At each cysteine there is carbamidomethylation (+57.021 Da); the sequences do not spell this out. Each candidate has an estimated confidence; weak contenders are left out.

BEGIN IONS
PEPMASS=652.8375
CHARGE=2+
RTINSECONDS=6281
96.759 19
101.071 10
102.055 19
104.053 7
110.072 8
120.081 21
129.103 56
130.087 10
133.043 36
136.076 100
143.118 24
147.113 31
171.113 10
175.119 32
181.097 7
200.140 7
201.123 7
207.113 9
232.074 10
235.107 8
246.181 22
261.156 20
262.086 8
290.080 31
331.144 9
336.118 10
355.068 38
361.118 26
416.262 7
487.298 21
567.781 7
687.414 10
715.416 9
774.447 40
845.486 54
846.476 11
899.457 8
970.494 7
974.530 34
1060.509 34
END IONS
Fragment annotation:
175.119: y1
416.262: y4
487.298: y5
687.414: y7
774.447: y8
845.486: y9
974.530: y10
567.781: y11^2
171.113: b2
331.144: b3
143.118: a2
361.118: internal ACE
102.055: E immonium
133.043: C(cam) immonium
Plausible peptides:
1. VACEASSLAVAAR 99%
Modifications: only the fixed ones
Molecular formula: C53H93N17O19S
Precursor mass error: +3.8 ppm
Intensity explained: 39%
Cleavages seen: 8 of 12
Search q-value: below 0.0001
Source protein: Uncharacterized protein (TRIADDRAFT_55543, B3RV66)
Location: 59-71
Measured neutral mass: 1303.660 Da

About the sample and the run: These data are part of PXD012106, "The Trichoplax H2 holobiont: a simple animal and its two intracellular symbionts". In terms of species, the sample is from Trichoplax sp. H2. Sample details: material: whole animals. The protease here was trypsin. For these measurements the instrument was Q Exactive and fragmentation was done by HCD.